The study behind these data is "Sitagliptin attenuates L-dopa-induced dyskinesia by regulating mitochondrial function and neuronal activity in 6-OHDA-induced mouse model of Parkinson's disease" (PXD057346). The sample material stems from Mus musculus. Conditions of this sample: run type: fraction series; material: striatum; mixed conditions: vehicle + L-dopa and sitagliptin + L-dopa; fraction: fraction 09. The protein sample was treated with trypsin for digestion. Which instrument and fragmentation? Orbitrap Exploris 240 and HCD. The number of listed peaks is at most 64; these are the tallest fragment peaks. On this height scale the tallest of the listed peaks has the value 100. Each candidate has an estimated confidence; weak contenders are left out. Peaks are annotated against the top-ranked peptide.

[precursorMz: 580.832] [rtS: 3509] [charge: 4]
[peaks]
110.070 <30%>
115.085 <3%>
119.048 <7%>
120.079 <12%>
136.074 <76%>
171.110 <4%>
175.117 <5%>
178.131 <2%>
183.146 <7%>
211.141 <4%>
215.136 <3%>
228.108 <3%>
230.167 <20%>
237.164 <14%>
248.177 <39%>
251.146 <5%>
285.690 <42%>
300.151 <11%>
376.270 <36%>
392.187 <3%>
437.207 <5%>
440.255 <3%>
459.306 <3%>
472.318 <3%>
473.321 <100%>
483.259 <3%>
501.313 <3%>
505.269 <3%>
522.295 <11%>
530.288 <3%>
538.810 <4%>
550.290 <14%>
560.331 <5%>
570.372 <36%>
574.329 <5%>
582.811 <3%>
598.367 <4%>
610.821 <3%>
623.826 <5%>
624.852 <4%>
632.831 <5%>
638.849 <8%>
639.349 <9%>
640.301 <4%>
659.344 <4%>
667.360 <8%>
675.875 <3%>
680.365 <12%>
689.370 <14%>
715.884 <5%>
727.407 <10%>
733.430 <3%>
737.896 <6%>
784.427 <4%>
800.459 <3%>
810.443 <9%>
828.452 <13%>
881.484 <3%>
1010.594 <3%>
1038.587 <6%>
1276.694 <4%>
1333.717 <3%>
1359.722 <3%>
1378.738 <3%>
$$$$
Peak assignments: 110.070 = immonium H, 136.074 = immonium Y, 183.146 = int. PL-CO, 211.141 = int. PL, 230.167 = cleaved tag, 237.164 = y2^2, 251.146 = int. LH, 285.690 = y3^2, 300.151 = int. GEL, 376.270 = y1, 437.207 = int. GELH, 473.321 = y2, 501.313 = a3, 538.810 = b8^2, 570.372 = y3, 574.329 = b9^2, 638.849 = b10^2, 639.349 = b10^2 M+1, 680.365 = b11-H2O^2, 689.370 = b11^2, 733.430 = y4, 737.896 = b12^2, 1276.694 = b10, 1359.722 = b11-H2O
ID: [TMT6plex]-IGELHPSLAETPLYPPK[TMT6plex]
P(correct): 0.99
Elemental formula: C103[13C]8H176N22[15N]2O29 | Theoretical neutral mass: 2319.3244 Da | Explained intensity: 66% | Organism: Mus musculus | Residues whose order the peaks leave open: I1-L8